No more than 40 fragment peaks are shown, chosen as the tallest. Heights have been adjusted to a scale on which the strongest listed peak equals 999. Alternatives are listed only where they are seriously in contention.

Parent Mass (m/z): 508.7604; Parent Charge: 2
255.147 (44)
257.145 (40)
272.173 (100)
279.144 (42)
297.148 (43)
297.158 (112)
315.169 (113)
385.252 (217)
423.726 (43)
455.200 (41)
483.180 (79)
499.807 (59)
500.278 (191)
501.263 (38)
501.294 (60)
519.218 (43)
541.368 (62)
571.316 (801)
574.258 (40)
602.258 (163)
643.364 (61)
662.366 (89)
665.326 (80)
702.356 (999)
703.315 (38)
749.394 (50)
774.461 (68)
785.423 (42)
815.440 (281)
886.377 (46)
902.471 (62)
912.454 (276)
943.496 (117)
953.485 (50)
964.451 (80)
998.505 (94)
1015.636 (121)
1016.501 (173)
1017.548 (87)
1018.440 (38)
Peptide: NSLMADIPR
Estimated probability: 99%
PTMs: none
Chemical formula: C42H73N13O14S
Precursor error: -5.7 ppm
Share of listed intensity explained: 56%
Cleavages seen: 7 of 8
Source protein: Bifunctional chorismate mutase/prephenate dehydratase (Amuc_0009, B2UL67)
Taxon: Akkermansia muciniphila
Precursor neutral mass: 1015.506 Da
Order not fixed by the main ion series: P8-R9
Peak identities: y2 (272.173) | y3 (385.252) | y4 (500.278) | y5 (571.316) | y6 (702.356) | y7 (815.440) | y8 (902.471) | b3 (315.169) | y2-NH3 (255.147) | b3-H2O (297.158)

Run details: Source organism: Akkermansia muciniphila ATCC BAA-835. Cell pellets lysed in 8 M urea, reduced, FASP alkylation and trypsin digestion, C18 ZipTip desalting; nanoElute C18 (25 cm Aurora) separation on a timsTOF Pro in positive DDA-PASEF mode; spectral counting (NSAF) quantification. Sample details: strain: ATCC BAA-835; treatment: monoculture; medium: BHI base medium; material: cell pellet; time: 24 h. Proteolysis was carried out with trypsin. Acquisition was done on timsTOF Pro.